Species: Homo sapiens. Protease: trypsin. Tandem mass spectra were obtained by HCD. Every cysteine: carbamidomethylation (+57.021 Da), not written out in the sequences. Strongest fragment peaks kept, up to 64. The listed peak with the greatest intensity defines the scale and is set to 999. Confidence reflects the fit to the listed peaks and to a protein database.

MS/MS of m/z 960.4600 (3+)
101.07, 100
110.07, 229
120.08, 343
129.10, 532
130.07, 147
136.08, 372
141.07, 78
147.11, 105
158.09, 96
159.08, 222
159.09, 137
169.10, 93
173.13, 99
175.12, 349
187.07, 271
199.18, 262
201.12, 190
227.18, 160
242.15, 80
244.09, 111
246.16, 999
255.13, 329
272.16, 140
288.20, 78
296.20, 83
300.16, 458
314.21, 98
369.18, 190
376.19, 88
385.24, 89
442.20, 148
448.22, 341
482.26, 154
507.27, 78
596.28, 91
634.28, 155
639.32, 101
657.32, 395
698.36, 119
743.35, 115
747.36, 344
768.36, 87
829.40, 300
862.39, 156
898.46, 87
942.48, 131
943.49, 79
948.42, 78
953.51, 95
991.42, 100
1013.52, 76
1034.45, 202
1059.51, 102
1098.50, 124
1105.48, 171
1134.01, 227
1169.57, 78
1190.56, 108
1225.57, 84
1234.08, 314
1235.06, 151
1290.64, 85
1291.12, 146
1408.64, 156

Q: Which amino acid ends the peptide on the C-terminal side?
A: It is arginine (R).

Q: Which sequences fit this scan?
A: N[Deamidated]ALLSLAKGDRSEDFGVNEDLADSDAR [99%]

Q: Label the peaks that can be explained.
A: 246.16 = y2 | 300.16 = b3 | 175.12 = y1 | 747.36 = y7 | 120.08 = Imm-F | 448.22 = y4 | 1234.08 = y23(2+) | 187.07 = b2 | 199.18 = internal-LL-CO | 1134.01 = y21(2+) | 159.08 = a2 | 1034.45 = y19(2+) | 201.12 = internal-LS | 1105.48 = y10 | 227.18 = internal-LL | 1408.64 = y13 | 862.39 = y8 | 634.28 = y6 | 482.26 = b5-H2O | 272.16 = a3 | 1098.50 = y20(2+) | 244.09 = internal-NE | 1190.56 = y22(2+) | 173.13 = internal-LS-CO | 314.21 = internal-LLS | 158.09 = y1-NH3 | 385.24 = internal-ALLS | 1225.57 = y23-NH3(2+) | 296.20 = internal-LLS-H2O | 948.42 = y17(2+)

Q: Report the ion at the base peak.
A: m/z 246.16 is due to y2, that is, the last 2 residues (AR), charge 1+.